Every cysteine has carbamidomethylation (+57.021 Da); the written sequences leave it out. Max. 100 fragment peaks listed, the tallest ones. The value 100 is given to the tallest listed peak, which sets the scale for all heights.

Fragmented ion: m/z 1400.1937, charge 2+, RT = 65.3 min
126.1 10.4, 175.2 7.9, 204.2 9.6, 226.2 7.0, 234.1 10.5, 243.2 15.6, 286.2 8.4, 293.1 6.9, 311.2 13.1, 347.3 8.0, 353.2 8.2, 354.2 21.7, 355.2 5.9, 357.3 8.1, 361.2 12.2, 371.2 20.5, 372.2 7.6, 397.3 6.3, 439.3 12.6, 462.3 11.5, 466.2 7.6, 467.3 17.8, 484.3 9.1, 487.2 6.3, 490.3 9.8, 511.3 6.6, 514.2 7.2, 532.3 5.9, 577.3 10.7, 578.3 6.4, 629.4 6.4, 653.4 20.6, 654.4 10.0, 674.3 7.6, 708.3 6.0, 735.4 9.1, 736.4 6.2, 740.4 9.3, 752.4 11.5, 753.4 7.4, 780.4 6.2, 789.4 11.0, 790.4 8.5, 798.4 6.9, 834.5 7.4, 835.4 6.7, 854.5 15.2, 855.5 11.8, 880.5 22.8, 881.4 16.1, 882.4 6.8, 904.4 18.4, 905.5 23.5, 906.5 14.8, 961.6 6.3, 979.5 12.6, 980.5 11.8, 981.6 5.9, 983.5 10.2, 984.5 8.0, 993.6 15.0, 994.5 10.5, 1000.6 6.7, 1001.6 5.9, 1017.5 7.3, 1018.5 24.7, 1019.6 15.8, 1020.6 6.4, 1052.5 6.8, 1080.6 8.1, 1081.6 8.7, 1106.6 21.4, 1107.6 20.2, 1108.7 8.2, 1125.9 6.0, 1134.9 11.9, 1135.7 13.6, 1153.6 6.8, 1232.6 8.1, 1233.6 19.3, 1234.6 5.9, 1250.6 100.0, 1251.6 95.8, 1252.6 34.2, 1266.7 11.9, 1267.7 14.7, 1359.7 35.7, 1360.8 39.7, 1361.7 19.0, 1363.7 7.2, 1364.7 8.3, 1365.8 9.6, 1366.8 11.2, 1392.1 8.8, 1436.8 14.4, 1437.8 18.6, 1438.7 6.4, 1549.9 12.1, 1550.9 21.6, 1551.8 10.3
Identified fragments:
y11 1250.6
y11 13C 1251.6
y11-NH3 1233.6
y7 854.5
b14 1436.8
b9 979.5
b15 1549.9
b12 1266.7
y4 462.3
y5 577.3
y2 234.1
y8 983.5
b13 1365.8
y6 740.4
b3 286.2
y11-H2O 1232.6
b10 1080.6
a4 357.3
y3 347.3
y8 13C 984.5
y12 1363.7
b5-H2O 514.2
a10 1052.5
y10 1153.6
b6 629.4
b9-H2O 961.6
b5 532.3
y11-NH3 13C 1234.6
Putative peptide: LGDVFPVNHTADVAIPGLENYDDLSK - confident
Modified residues: none
Explained intensity: 33%
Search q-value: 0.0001
Protein match: Calponin-homology (CH) domain-containing protein (A0A913WYH0)
Protein's organism: Exaiptasia diaphana
Observed mass: 2798.373 Da

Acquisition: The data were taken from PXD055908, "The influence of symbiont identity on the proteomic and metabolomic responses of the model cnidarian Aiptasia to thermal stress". Sample organism: Exaiptasia diaphana. Experimental condition: material: host tissue fraction (symbionts removed). The digestion used trypsin. MS2 spectra: HCD, acquired on Orbitrap Fusion Lumos. Fragment masses are of low resolution, good to about 0.5 m/z.